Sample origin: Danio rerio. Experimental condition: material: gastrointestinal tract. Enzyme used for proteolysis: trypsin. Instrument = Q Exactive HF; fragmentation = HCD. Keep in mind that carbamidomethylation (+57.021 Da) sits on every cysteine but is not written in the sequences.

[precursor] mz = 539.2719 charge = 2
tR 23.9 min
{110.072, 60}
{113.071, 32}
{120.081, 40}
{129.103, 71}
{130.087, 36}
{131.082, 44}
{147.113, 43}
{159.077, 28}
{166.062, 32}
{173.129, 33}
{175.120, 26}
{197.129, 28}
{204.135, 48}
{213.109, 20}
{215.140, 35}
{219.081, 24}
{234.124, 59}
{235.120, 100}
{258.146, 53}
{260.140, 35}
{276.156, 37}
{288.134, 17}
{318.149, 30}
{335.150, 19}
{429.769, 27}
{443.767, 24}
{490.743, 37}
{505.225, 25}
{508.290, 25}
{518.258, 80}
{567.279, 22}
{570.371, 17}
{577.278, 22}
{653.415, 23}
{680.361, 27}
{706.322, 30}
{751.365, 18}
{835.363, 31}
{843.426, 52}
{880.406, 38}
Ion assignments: 147.113 -> y1+ +K | 204.135 -> y2+ +G | 567.279 -> y5+ +TFD | 680.361 -> y6+ +I | 843.426 -> y7+ +Y | 490.743 -> y8++ +H | 235.120 -> b2+ +PH | 129.103 -> y1-H2O+ | 130.087 -> y1-NH3+ | 110.072 -> H immonium | 120.081 -> F immonium
Candidate: PHYITFDGK
Match confidence: confident
Close rivals: none close
Formula: C51H72N12O14
Theoretical neutral mass: 1076.5291 Da
Share of listed intensity explained: 37%
Bonds covered: 6 of 8
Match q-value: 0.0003
Taxon: Danio rerio